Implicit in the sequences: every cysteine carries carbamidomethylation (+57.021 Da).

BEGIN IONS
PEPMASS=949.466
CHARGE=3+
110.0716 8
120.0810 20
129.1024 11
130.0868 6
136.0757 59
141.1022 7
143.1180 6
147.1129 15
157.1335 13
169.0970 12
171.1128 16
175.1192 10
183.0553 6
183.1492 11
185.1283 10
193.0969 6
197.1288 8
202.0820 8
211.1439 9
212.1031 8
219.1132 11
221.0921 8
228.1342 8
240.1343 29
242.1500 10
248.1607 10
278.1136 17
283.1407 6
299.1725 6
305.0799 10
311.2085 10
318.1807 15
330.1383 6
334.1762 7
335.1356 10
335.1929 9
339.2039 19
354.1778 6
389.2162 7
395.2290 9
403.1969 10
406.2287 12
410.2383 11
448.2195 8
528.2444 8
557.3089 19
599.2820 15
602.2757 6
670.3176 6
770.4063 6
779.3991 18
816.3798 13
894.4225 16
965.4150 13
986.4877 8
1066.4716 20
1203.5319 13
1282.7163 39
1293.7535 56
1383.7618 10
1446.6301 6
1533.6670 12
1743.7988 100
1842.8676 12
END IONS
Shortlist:
1. IGYNPAAVAFVPISGWHGDN[Deamidated]MLEASTK	0.99
Theoretical neutral mass: 2845.3745 Da
Share of listed intensity explained: 72%
Cleavages seen: 15 of 26
Order not shown by the fragments: I1-G2, P5-F10, P12-I13, G15-W16, G18-D19, M21-E23
Ions assigned: 147.1129 is y1; 248.1607 is y2; 335.1929 is y3; 406.2287 is y4; 779.3991 is y7; 894.4225 is y8; 1066.4716 is y10; 1203.5319 is y11; 602.2757 is y11 2+; 1446.6301 is y13; 1533.6670 is y14; 1743.7988 is y16; 1842.8676 is y17; 171.1128 is b2; 334.1762 is b3; 448.2195 is b4; 129.1024 is y1-H2O; 130.0868 is y1-NH3; 528.2444 is b5-NH3; 599.2820 is b6-NH3; 670.3176 is b7-NH3; 143.1180 is a2; 141.1022 is int(PA-CO); 169.0970 is int(PA); 183.1492 is int(PI-CO); 193.0969 is int(GY-CO); 197.1288 is int(VP); 211.1439 is int(PI); 212.1031 is int(NP); 219.1132 is int(AF); 221.0921 is int(GY); 240.1343 is int(PAA); 242.1500 is int(AAV); 278.1136 is int(YN); 283.1407 is int(NPA); 318.1807 is int(VAF); 335.1356 is int(GYN); 339.2039 is int(PAAV); 354.1778 is int(NPAA); 389.2162 is int(AVAF); 410.2383 is int(PAAVA); 557.3089 is int(PAAVAF); 110.0716 is H immonium; 120.0810 is F immonium; 136.0757 is Y immonium

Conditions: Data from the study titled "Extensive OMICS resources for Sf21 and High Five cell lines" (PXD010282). The study's record names Spodoptera frugiperda and Trichoplusia ni. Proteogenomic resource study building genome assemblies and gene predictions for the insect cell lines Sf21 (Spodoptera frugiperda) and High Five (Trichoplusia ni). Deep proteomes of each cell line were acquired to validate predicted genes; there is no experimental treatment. The sample: strain: Sf21; material: cells; extract: tryptic peptides, high pH reversed-phase prefractionated; method: MaxQuant Andromeda peak list, HCD FTMS. Proteolytic enzyme: trypsin. Multiply charged fragments may be listed at their singly charged m/z, since the data were charge-deconvoluted.